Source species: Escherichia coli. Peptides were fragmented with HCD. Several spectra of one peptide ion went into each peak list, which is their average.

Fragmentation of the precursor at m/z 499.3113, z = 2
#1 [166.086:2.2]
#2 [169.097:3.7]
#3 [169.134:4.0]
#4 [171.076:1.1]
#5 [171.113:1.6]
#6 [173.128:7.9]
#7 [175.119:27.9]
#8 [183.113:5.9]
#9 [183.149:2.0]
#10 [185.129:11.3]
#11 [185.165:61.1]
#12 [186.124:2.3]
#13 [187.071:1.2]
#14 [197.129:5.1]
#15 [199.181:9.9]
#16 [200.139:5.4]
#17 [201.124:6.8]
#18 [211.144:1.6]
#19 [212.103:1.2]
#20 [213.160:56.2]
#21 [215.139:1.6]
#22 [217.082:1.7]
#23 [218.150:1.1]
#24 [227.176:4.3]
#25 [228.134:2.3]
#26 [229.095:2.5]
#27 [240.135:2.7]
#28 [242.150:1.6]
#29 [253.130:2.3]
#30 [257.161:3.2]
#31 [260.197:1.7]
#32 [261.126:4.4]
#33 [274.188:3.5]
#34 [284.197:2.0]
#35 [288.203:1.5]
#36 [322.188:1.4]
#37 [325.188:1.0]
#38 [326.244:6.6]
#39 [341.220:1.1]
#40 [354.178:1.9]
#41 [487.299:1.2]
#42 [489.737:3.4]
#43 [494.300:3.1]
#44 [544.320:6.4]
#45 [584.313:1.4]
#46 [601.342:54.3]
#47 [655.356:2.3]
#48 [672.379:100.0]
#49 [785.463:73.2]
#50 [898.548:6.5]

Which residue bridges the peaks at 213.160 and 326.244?
The interval measures 113.084 and matches leucine or isoleucine (L/I), residue mass 113.084.

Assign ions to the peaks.
175.119 y1 +R, 274.188 y2 +V, 487.299 y4 +NV, 544.320 y5 +G, 601.342 y6 +G, 672.379 y7 +A, 785.463 y8 +I, 898.548 y9 +L, 213.160 b2 +VL, 326.244 b3 +I, 257.161 y2-NH3, 584.313 y6-NH3, 655.356 y7-NH3, 185.165 a2, 185.129 int IA, 199.181 int LI-CO, 227.176 int LI, 229.095 int GGN, 242.150 int IAG

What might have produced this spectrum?
VLIAGGNVVR
Certainty: near certain

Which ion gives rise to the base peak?
Assignment for m/z 672.379: y7, i.e. the last 7 residues (AGGNVVR), charge 1+.

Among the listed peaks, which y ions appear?
y1, y2, y4, y5, y6, y7, y8 and y9.

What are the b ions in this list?
b2 and b3.

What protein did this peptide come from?
Succinylornithine transaminase (astC, P77581), residues 365 to 374.